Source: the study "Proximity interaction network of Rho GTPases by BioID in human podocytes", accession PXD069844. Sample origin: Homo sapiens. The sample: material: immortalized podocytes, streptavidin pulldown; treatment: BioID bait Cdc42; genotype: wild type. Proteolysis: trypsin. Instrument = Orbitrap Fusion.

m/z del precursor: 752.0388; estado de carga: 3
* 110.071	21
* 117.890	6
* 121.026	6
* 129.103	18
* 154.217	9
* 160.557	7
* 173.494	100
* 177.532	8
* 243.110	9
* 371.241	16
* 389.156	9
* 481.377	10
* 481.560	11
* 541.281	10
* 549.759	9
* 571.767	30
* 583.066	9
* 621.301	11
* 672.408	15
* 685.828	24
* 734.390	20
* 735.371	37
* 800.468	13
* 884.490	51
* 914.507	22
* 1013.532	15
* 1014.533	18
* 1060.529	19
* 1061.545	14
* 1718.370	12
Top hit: KGVSTLC[Carboxymethyl]EEHVEPETTLPAR, weak
Neutral mass: 2253.095 Da
Ions assigned: 884.490 is y8, 1013.532 is y9, 571.767 is b10 2+, 621.301 is b11 2+, 685.828 is b12 2+, 110.071 is imm H, 1014.533 is y9 M+1